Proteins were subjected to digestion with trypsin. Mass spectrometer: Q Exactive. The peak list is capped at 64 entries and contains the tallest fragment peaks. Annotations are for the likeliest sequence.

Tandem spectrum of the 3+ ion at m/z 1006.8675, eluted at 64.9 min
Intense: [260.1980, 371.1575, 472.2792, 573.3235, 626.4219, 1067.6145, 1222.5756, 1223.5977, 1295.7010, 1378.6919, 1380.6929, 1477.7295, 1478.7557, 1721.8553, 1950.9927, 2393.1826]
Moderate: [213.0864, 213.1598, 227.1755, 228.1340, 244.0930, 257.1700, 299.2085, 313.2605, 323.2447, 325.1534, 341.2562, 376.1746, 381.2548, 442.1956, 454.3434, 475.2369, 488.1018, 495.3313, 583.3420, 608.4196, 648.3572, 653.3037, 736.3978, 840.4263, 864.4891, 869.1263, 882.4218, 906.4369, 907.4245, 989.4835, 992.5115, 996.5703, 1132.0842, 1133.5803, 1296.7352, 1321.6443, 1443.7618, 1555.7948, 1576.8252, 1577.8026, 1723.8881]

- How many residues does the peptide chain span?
  The peptide has 28 residues.

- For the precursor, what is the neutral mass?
  3017.581 Da, calculated as (m/z − 1.00728) × 3.

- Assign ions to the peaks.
  y2 +LK: 260.1980
y4 +PD: 472.2792
y5 +T: 573.3235
y6 +Y: 736.3978
y7 +K: 864.4891
y10 +NED: 1222.5756
y11 +V: 1321.6443
y12 +G: 1378.6919
y13 +V: 1477.7295
y14 +V: 1576.8252
y15 +F: 1723.8881
y22: 2393.1826
b3 +KVI: 341.2562
b4 +I: 454.3434
b6 +TA: 626.4219
b10: 996.5703
b11 +A: 1067.6145
b13 +PM: 1295.7010
b13^2: 648.3572
y23-H2O^2: 1223.5977
b3-H2O: 323.2447
b6-H2O: 608.4196
b22-NH3^2: 1133.5803
a3: 313.2605
internal PD: 213.0864
internal VI: 213.1598
internal II: 227.1755
internal NE: 244.0930
internal PSAD: 371.1575
internal PSADA: 442.1956
internal PMFV: 475.2369

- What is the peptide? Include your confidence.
  KVIITAPSADAPMFVVGVNEDKYTPDLK
Certainty: confident, 99%

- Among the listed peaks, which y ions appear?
  y2, y4, y5, y6, y7, y10, y11, y12, y13, y14, y15 and y22.

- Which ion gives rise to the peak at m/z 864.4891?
  The ion observed at m/z 864.4891 is y7. It represents the last 7 residues (KYTPDLK), charge 1+.

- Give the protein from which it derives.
  Glyceraldehyde-3-phosphate dehydrogenase (TDH3, Q5ADM7), residues 117 to 144.